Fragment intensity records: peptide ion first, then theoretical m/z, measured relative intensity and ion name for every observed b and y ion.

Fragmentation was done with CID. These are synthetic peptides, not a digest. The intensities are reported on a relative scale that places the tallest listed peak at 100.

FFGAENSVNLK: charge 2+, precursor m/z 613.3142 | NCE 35
260.197 3 y2
295.144 19 b2
352.166 11 b3
374.240 10 y3
402.217 1 y7^2
423.203 7 b4
437.735 1 y8^2
466.246 2 y9^2
473.308 6 y4
539.780 13 y10^2
552.245 7 b5
560.340 9 y5
666.288 2 b6
674.383 18 y6
753.320 1 b7
803.426 27 y7
852.389 3 b8
874.463 8 y8
931.484 100 y9
966.432 2 b9
1078.553 2 y10
1079.516 4 b10

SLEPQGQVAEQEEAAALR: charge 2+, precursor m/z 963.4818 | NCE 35
288.203 1 y2
330.166 1 b3
359.240 3 y3
427.219 1 b4
430.277 3 y4
501.314 3 y5
555.277 1 b5
612.299 1 b6
630.357 3 y6
657.836 1 y12^2
686.347 1 y13^2
740.357 3 b7
750.376 1 y14^2
759.400 4 y7
798.902 100 y15^2
839.426 7 b8
863.424 9 y16^2
887.458 6 y8
910.463 3 b9
919.966 1 y17^2
1016.501 7 y9
1039.505 2 b10
1087.538 18 y10
1167.564 2 b11
1186.606 9 y11
1296.607 2 b12
1314.665 2 y12
1371.686 6 y13
1425.649 2 b13
1496.686 2 b14
1499.745 1 y14
1567.724 3 b15
1596.798 3 y15
1638.761 1 b16
1725.840 1 y16
1751.845 2 b17

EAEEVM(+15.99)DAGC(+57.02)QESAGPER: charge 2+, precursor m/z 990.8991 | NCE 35
304.162 1 y2
330.130 1 b3
401.214 10 y3
458.236 43 y4
459.172 9 b4
517.222 1 y9^2
529.273 18 y5
558.241 6 b5
581.251 1 y11^2
616.305 43 y6
638.765 1 y12^2
705.276 5 b6
712.282 4 y13^2
745.348 22 y7
761.817 12 y14^2
820.303 9 b7
826.338 7 y15^2
873.406 36 y8
891.340 31 b8
926.378 2 y17^2
948.362 7 b9
1033.437 19 y9
1090.458 100 y10
1108.392 6 b10
1161.495 32 y11
1236.451 7 b11
1276.522 38 y12
1365.493 17 b12
1423.558 39 y13
1452.525 6 b13
1522.626 8 y14
1523.562 24 b14
1580.584 6 b15
1651.669 2 y15
1677.637 1 b16
1780.711 1 y16
1806.679 4 b17

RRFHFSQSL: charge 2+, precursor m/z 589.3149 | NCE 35
219.134 1 y2
299.172 3 b4^2
313.210 5 b2
347.193 3 y3
372.706 3 b5^2
416.222 9 b6^2
433.214 1 y7^2
434.225 2 y4
460.278 3 b3
480.252 17 b7^2
511.264 2 y8^2
523.768 21 b8^2
581.293 100 y5
597.337 3 b4
718.352 6 y6
744.405 1 b5
831.437 1 b6
865.420 6 y7
959.496 1 b7
1021.521 2 y8
1046.528 1 b8

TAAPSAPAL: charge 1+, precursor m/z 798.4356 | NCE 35
244.129 1 b3
300.192 16 y3
341.182 1 b4
371.229 5 y4
428.214 3 b5
458.261 1 y5
499.251 95 b6
555.314 100 y6
596.304 3 b7
626.351 33 y7
667.341 13 b8
697.388 1 y8

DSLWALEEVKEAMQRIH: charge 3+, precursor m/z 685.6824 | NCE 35
203.066 1 b2
213.135 1 y3^2
269.161 1 y2
277.164 1 y4^2
316.150 3 b3
378.203 2 y6^2
425.262 3 y3
502.230 7 b4
506.771 3 y8^2
553.320 7 y4
556.306 5 y9^2
573.267 8 b5
586.303 5 b10^2
620.827 10 y10^2
650.825 8 b11^2
685.348 4 y11^2
686.343 1 b12^2
686.351 1 b6
741.890 35 y12^2
751.863 2 b13^2
755.398 4 y6
777.409 81 y13^2
815.393 3 b7
870.448 100 y14^2
884.441 5 y7
893.943 2 b15^2
926.991 15 y15^2
944.436 3 b8
950.485 17 b16^2
970.507 2 y16^2
1012.536 1 y8
1043.504 2 b9
1111.604 1 y9
1171.599 1 b10
1240.647 1 y10
1300.642 1 b11
1371.679 1 b12

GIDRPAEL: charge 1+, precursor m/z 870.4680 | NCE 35
261.145 1 y2
286.140 1 b3
332.182 1 y3
429.234 15 y4
442.241 42 b4
539.294 1 b5
585.336 100 y5
610.331 6 b6
700.362 5 y6
739.373 65 b7
813.446 1 y7

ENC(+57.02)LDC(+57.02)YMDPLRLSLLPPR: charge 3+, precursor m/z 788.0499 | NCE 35
244.093 1 b2
272.172 1 y2
298.200 1 y5^2
369.224 25 y3
398.258 1 y7^2
404.123 3 b3
476.309 8 y8^2
482.309 25 y4
517.208 2 b4
532.851 2 y9^2
581.377 52 y10^2
595.393 20 y5
632.234 3 b5
638.890 27 y11^2
682.425 17 y6
704.411 33 y12^2
795.509 10 y7
840.863 2 b13^2
865.958 52 y14^2
884.379 4 b14^2
923.471 100 y15^2
940.921 5 b15^2
951.610 1 y8
955.328 1 b7
980.013 36 y16^2
997.463 10 b16^2
1045.989 1 b17^2
1060.028 26 y17^2
1064.694 1 y9
1086.369 3 b8
1161.747 1 y10
1201.396 5 b9
1276.774 1 y11
1411.533 1 b11

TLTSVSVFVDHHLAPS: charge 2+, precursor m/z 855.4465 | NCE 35
274.140 1 y3
316.187 1 b3
387.224 1 y4
403.219 1 b4
438.222 1 y8^2
502.287 1 b5
524.283 7 y5
561.291 1 y10^2
589.319 2 b6
593.809 1 b11^2
654.341 1 y12^2
661.342 3 y6
662.338 7 b12^2
688.388 2 b7
697.857 3 y13^2
718.880 24 b13^2
748.381 3 y14^2
754.399 100 b14^2
776.369 5 y7
802.925 20 b15^2
835.456 2 b8
875.437 2 y8
934.524 1 b9
1022.505 10 y9
1049.551 1 b10
1121.574 4 y10
1186.610 5 b11
1208.606 9 y11
1307.674 1 y12
1323.669 2 b12
1394.706 2 y13
1436.753 5 b13
1495.754 1 y14
1507.790 18 b14
1604.843 1 b15